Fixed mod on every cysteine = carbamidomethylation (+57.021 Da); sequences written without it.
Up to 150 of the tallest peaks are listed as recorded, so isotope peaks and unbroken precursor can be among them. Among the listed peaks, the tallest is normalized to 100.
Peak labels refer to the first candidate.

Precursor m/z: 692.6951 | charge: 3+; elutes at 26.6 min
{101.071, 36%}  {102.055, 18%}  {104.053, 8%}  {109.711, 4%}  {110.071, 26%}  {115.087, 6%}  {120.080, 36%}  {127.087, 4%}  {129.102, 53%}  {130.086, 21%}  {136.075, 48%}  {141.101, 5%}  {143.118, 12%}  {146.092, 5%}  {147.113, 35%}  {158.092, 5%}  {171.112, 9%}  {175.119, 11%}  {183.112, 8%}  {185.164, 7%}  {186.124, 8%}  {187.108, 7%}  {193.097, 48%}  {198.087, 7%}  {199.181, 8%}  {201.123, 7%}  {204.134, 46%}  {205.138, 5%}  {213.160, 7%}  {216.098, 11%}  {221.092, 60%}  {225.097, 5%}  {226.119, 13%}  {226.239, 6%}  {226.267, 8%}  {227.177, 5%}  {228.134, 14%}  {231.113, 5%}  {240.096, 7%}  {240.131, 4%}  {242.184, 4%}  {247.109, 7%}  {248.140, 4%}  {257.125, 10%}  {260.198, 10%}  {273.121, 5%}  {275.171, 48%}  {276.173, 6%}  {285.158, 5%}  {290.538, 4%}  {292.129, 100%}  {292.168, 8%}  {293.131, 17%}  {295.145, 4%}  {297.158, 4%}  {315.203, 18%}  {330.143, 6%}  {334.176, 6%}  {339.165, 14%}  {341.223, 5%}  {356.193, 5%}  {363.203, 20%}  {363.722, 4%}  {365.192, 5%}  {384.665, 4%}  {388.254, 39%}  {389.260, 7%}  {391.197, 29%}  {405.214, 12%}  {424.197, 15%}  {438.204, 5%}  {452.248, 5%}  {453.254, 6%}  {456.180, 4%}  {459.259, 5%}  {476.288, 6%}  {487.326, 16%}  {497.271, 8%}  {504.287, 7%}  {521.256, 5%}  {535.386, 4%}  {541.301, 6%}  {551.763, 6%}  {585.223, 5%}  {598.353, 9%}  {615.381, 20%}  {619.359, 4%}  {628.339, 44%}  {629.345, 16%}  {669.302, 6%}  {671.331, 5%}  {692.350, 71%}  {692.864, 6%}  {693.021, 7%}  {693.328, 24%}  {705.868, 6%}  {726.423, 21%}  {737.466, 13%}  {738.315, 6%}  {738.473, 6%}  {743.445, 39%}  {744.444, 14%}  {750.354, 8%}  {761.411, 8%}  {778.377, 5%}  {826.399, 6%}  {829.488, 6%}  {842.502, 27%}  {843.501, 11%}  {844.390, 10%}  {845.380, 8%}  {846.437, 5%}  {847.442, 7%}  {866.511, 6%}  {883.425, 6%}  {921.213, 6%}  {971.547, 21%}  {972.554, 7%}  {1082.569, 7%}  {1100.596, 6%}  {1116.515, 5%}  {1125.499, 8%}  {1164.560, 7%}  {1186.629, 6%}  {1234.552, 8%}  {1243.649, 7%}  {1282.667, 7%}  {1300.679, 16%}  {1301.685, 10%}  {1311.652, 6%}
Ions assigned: 292.129 is b3, 221.092 is b2, 129.102 is y1-H2O, 136.075 is Imm-Y, 275.171 is y3, 193.097 is a2, 204.134 is y2, 743.445 is y7, 388.254 is y4, 101.071 is Imm-Q, 147.113 is y1, 391.197 is b4, 842.502 is y8, 971.547 is y9, 726.423 is y7-NH3, 130.086 is y1-NH3, 363.203 is a4, 615.381 is y6, 102.055 is Imm-E, 293.131 is b3 iso1, 1300.679 is y13, 487.326 is y5, 228.134 is internal-VQ, 744.444 is y7 iso1, 143.118 is internal-AV-CO, 843.501 is y8 iso1, 216.098 is internal-SQ, 257.125 is internal-QQ, 1301.685 is y13 iso1, 171.112 is internal-AV, 598.353 is y6-NH3, 186.124 is y2-H2O, 1234.552 is b13, 389.260 is y4 iso1, 187.108 is y2-NH3, 213.160 is internal-VL, 185.164 is internal-VL-CO, 1243.649 is y12, 198.087 is internal-SQ-H2O, 504.287 is b5, 1082.569 is y10-NH3, 1282.667 is y13-H2O, 972.554 is y9 iso1, 276.173 is y3 iso1, 334.176 is internal-YAV, 541.301 is y10-H2O++, 1186.629 is y11, 476.288 is a5, 705.868 is y14-H2O++, 778.377 is y16-NH3++, 356.193 is internal-VQQ, 205.138 is y2 iso1
Proposed peptide: GYAVLGSQGGSQEVQQVLAGK - 99%
Modifications: none | Chemical formula: C89H146N26O31 | Theoretical neutral mass: 2075.0647 Da | Precursor error: -0.6 ppm | Intensity explained: 59% | Residues whose order the peaks leave open: G1-Y2, G6-Q8, S11-Q12

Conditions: Digestion enzyme: trypsin. The measurements were made on Orbitrap Exploris 480.